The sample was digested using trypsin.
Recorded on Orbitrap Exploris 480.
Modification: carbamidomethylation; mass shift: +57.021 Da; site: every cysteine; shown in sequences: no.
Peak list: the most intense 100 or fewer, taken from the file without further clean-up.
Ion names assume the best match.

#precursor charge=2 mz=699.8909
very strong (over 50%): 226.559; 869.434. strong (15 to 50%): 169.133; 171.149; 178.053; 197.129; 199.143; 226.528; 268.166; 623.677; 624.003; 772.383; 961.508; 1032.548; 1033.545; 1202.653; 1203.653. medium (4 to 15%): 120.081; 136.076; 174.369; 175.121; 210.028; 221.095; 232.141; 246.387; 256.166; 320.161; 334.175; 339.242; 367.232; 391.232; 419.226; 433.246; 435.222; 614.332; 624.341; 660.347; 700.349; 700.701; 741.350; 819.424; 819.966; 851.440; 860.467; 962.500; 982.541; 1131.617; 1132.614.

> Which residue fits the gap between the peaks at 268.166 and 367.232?
The gap equals 99.066 and corresponds to valine (V), which has a residue mass of 99.068.

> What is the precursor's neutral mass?
1397.767 Da, i.e. (m/z − 1.00728) × 2.

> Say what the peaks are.
175.121 y1; 660.347 y5; 860.467 y7; 961.508 y8; 1032.548 y9; 1131.617 y10; 1202.653 y11; 197.129 b2; 268.166 b3; 367.232 b4; 169.133 a2; 339.242 a4; 136.076 imm Y; 1033.545 y9 iso1; 1132.614 y10 iso1; 1203.653 y11 iso1

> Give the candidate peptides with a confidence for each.
PVAVATSLPQYPR
Match confidence: very strong
Lower-ranked matches: n/a

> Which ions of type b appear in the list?
b2, b3 and b4.

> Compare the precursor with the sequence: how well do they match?
Using the theoretical m/z of 699.8906, one obtains an error of +0.4 ppm.